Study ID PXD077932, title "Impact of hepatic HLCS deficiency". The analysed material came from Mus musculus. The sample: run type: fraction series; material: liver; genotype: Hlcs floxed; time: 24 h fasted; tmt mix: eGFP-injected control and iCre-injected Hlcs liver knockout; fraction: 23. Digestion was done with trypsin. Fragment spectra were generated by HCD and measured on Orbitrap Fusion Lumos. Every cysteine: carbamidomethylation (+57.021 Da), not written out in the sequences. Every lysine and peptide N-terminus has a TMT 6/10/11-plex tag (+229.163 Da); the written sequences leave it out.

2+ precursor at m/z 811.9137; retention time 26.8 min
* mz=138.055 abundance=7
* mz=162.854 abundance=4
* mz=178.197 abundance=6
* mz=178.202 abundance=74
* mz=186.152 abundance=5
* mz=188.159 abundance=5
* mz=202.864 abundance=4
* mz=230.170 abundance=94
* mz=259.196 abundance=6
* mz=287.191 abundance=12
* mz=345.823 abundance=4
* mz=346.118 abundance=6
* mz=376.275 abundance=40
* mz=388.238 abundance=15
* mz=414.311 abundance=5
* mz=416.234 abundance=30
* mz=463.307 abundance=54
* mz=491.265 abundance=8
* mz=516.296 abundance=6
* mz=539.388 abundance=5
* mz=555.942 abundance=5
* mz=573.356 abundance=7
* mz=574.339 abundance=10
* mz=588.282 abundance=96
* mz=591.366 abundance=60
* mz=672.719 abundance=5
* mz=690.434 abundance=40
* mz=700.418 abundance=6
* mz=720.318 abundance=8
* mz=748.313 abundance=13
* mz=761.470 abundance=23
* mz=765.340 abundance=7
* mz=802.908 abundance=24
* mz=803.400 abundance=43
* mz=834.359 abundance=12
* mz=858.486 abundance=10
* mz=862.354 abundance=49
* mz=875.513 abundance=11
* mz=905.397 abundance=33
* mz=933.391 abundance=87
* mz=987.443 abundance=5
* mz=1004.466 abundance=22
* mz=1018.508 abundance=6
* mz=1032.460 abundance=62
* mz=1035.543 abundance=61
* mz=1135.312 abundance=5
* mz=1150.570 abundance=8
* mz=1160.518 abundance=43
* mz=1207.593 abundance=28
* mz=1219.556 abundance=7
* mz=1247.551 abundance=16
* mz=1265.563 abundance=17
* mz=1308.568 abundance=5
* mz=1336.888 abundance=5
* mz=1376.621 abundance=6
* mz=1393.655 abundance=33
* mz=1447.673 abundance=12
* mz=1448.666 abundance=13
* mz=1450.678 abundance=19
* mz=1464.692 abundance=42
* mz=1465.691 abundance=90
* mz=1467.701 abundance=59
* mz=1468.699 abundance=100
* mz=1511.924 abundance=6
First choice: GEGDCNAVQSK
Estimated probability: 0.99
Elemental formula: C60[13C]8H113N17[15N]2O24S
Theoretical neutral mass: 1621.8136 Da
Error: -0.4 ppm
Explained intensity: 64%
Protein match: S-adenosyl-L-methionine-dependent tRNA 4-demethylwyosine synthase TYW1 (Tyw1, Q8BJM7)
Residues: 203-213
Measured neutral mass: 1621.813 Da
Fragment ions: b4 = 588.282 | tag ion = 230.170 | b7 = 933.391 | b8 = 1032.460 | y7 = 1035.543 | y3 = 591.366 | y2 = 463.307 | b6 = 862.354 | p-NH3²⁺ = 803.400 | b9 = 1160.518 | y4 = 690.434 | y1 = 376.275 | a7 = 905.397 | b2 = 416.234 | y9 = 1207.593 | p-H2O²⁺ = 802.908 | y5 = 761.470 | a8 = 1004.466 | b10 = 1247.551 | a2 = 388.238 | b5 = 748.313 | b1 = 287.191 | a6 = 834.359 | y6 = 875.513 | y3-NH3 = 574.339 | y6-NH3 = 858.486 | y8 = 1150.570 | a5 = 720.318 | y3-H2O = 573.356 | a10 = 1219.556 | a1 = 259.196 | int. CNA = 346.118